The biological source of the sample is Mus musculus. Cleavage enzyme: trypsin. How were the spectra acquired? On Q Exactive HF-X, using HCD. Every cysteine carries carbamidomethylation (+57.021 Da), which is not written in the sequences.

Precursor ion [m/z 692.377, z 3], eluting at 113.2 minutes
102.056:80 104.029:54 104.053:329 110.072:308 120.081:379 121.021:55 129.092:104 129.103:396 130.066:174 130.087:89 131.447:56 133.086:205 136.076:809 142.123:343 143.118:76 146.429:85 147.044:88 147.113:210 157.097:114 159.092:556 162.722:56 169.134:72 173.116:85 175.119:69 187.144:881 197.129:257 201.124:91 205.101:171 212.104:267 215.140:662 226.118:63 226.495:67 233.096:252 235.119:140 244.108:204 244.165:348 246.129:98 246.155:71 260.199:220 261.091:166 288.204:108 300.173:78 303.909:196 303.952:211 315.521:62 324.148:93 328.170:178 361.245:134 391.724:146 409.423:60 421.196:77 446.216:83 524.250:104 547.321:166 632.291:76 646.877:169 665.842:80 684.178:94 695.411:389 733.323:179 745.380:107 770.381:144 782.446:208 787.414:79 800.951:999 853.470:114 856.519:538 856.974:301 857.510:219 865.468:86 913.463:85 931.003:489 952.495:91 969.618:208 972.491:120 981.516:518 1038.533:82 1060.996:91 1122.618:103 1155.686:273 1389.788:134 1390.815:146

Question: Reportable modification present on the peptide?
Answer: No, none.

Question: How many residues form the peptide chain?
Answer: Peptide length = 17 residues.

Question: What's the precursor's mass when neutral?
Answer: Using (m/z − 1.00728) × 3, the mass is 2074.109 Da.

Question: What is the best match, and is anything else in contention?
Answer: ITMEPNPHWLPVLWTLK
Confidence: near certain

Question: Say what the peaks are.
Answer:
- y1, 147.11
- y2, 260.20
- y3, 361.25
- y4, 547.32
- y7, 856.52
- y8, 969.62
- y9, 1155.69
- y10 2+, 646.88
- y11, 1389.79
- y11 2+, 695.41
- y13 2+, 800.95
- y14 2+, 865.47
- y15 2+, 931.00
- y16 2+, 981.52
- b2, 215.14
- y1-H2O, 129.10
- y1-NH3, 130.09
- y14-NH3 2+, 856.97
- b2-H2O, 197.13
- b3-H2O, 328.17
- a2, 187.14
- int. TM-CO, 205.10
- int. PN, 212.10
- int. TM, 233.10
- int. PH, 235.12
- int. ME, 261.09
- int. PHW, 421.20
- int. PNPH, 446.22
- int. PNPHW, 632.29
- int. PNPHWL, 745.38
- E immonium, 102.06
- M immonium, 104.05
- H immonium, 110.07
- W immonium, 159.09

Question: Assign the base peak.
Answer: Peak m/z 800.951 -> y13 2+: the last 13 residues (PNPHWLPVLWTLK), charge 2+.

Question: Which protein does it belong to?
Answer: Alpha-ketoglutarate-dependent dioxygenase alkB homolog 3 (Alkbh3, Q8K1E6), residues 146 to 162.